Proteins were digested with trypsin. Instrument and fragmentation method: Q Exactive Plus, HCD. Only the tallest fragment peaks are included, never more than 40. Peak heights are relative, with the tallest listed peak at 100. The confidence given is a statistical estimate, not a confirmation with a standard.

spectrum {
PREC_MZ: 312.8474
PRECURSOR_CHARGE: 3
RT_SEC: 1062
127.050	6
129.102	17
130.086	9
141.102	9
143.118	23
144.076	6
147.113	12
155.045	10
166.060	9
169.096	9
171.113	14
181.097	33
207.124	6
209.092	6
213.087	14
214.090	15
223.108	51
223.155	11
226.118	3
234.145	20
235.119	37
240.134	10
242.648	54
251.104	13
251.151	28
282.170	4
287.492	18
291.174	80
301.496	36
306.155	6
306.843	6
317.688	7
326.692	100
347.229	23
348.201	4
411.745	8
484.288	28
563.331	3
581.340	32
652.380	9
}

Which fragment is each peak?
mz,ion
129.102,y1-H2O
130.086,y1-NH3
141.102,int(AP-CO)
143.118,int(GL-CO)
144.076,a2
147.113,y1
155.045,b2-NH3
169.096,int(AP)
171.113,int(GL)
207.124,int(PH-CO)
223.155,int(HL-CO)
234.145,y2
235.119,int(PH)
242.648,y4²⁺
251.151,int(HL)
282.170,y5-H2O²⁺
291.174,y5²⁺
306.155,int(APH)
306.843,precursor-H2O³⁺
317.688,y6-H2O²⁺
326.692,y6²⁺
347.229,y3
348.201,int(PHL)
411.745,y8²⁺
484.288,y4
563.331,y5-H2O
581.340,y5
652.380,y6

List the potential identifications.
NGLAPHLSK - high, 99%

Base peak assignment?
At m/z 326.692: y6²⁺, corresponding to the last 6 residues (APHLSK), charge 2+.

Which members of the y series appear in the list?
y1, y2, y3, y4, y5, y6 and y8.

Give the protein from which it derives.
Transportin (tnpo, Q55CQ7), residues 464 to 472.

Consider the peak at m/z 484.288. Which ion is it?
The peak at m/z 484.288 belongs to y4, i.e. the last 4 residues (HLSK), charge 1+.